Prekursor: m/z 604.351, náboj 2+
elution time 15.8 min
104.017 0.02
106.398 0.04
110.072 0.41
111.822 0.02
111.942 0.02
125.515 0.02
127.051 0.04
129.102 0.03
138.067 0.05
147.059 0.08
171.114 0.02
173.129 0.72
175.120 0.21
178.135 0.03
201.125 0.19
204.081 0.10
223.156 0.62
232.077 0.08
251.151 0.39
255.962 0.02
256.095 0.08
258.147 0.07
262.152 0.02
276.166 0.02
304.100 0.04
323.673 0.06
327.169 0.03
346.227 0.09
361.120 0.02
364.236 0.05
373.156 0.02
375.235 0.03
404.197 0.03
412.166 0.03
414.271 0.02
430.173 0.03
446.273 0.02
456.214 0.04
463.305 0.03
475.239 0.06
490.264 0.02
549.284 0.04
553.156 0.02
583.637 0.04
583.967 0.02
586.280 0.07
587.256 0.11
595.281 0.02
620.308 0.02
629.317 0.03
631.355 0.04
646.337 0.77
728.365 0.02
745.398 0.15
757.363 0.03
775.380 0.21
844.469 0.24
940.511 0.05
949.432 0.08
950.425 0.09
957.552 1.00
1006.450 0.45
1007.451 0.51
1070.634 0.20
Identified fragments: y1 (175.12), y2 (276.17), y4 (446.27), y6 (631.36), y7 (745.40), y8 (844.47), y9 (957.55), y10 (1070.63), b2 (251.15), b3 (364.24), b4 (463.31), y7-NH3 (728.37), b3-H2O (346.23), a2 (223.16), int(GI) (171.11), immonium H (110.07)
Call: HILVNNAGITR
Confidence: 0.99
Chemical formula: C52H90N18O15; Theoretical neutral mass: 1206.6833 Da; Explained intensity: 43%; Backbone bonds with an ion: 8 of 10; From protein: 3-oxoacyl-[acyl-carrier-protein] reductase (SAMN02745219_01234, A0A1M6EL22); Termini: one end was not made by the enzyme; Residues whose order the peaks leave open: N6-A7, G8-I9

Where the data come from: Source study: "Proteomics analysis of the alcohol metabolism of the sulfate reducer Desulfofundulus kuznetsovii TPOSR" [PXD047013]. The sample was prepared from Desulfofundulus sp. TPOSR. Experimental condition: strain: TPOSR (DSM 110707); genome: GCF_011393055.1; material: cells; treatment: lactate (20 mM) as electron donor; time: mid-exponential phase. For digestion, trypsin was used. Spectra were acquired by HCD fragmentation; the instrument was Orbitrap Exploris 480.